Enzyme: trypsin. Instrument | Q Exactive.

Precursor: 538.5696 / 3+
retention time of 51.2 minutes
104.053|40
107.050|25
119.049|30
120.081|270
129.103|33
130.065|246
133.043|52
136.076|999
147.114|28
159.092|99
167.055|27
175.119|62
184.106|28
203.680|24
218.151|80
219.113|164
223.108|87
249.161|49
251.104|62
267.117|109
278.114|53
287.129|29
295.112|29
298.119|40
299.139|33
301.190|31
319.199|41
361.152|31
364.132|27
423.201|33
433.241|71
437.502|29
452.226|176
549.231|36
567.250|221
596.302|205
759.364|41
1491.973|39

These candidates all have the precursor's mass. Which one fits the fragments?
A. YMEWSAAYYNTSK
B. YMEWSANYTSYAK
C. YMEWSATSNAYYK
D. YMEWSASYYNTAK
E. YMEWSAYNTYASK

YMEWSASYYNTAK, candidate D.

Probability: 99%
Ion assignments: [(136.076, "Imm-Y"), (596.302, "y5"), (267.117, "a2"), (159.092, "Imm-W"), (223.108, "int. SY-CO"), (218.151, "y2"), (433.241, "y4"), (251.104, "int. SY"), (278.114, "int. YN"), (319.199, "y3"), (759.364, "y6"), (104.053, "Imm-M"), (129.103, "y1-H2O"), (301.190, "y3-H2O"), (295.112, "b2"), (147.114, "y1")]